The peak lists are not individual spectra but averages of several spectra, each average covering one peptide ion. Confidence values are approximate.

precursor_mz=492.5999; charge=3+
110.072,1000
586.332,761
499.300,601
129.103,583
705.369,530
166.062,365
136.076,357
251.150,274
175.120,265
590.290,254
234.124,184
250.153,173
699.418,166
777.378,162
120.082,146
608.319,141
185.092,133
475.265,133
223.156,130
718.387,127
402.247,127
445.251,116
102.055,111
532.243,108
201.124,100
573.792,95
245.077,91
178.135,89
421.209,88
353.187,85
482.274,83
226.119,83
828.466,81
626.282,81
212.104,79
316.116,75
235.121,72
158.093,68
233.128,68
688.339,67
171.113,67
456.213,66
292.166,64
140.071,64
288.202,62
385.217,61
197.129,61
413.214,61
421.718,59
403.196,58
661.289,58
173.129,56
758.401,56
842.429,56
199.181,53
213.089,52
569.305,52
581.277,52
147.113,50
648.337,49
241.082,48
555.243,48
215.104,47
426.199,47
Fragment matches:
175.120: y1
288.202: y2
402.247: y3
499.300: y4
250.153: y4^2
586.332: y5
699.418: y6
828.466: y7
292.166: b2
421.209: b3
648.337: b5
777.378: b6
158.093: y1-NH3
385.217: y3-NH3
482.274: y4-NH3
569.305: y5-NH3
403.196: b3-H2O
102.055: imm(E)
136.076: imm(Y)
Ranked matches:
1. YKEVQEISPNLR (high)
Mods: none
Molecular formula: C65H106N18O21
Calculated monoisotopic mass: 1474.7780 Da
Cleavages seen: 9 of 11
Species: Escherichia coli
Order taken from the database: Y1-K2, V4-Q5

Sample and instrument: Material from Escherichia coli was analysed. Fragmentation | HCD.